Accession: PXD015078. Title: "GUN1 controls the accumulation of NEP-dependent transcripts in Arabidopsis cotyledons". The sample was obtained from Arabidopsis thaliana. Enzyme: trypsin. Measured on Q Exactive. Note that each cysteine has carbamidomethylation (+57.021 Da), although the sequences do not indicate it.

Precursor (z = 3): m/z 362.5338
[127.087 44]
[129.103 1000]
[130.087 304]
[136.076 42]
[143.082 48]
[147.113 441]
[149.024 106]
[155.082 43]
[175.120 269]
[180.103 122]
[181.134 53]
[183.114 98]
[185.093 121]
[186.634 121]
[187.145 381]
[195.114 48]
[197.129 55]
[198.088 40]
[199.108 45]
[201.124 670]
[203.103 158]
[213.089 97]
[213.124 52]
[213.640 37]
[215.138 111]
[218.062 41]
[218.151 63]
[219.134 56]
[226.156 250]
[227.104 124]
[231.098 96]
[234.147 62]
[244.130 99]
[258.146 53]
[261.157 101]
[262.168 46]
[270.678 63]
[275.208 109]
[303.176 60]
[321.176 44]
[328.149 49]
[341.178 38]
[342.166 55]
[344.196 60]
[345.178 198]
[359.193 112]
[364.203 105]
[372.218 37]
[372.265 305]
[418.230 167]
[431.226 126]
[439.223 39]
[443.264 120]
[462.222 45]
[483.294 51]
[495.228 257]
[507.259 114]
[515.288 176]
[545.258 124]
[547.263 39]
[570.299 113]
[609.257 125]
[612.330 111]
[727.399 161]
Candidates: {"KTEPEEPKK": "very likely"}
Modified residues: none
Monoisotopic mass: 1084.5764 Da
Error: +2.9 ppm
Bond coverage: 4 of 8
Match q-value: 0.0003
Measured neutral mass: 1084.580 Da
Ions assigned: {"y1": 147.113, "y2": 275.208, "y3": 372.265, "y3^2+": 186.634, "y6": 727.399, "y6^2+": 364.203, "b3": 359.193, "b3^2+": 180.103, "y1-18": 129.103, "y1-17": 130.087, "y4-18": 483.294, "y5-18": 612.330, "b2-17": 213.124, "b3-17": 342.166, "b4-17": 439.223, "internal TEP": 328.149}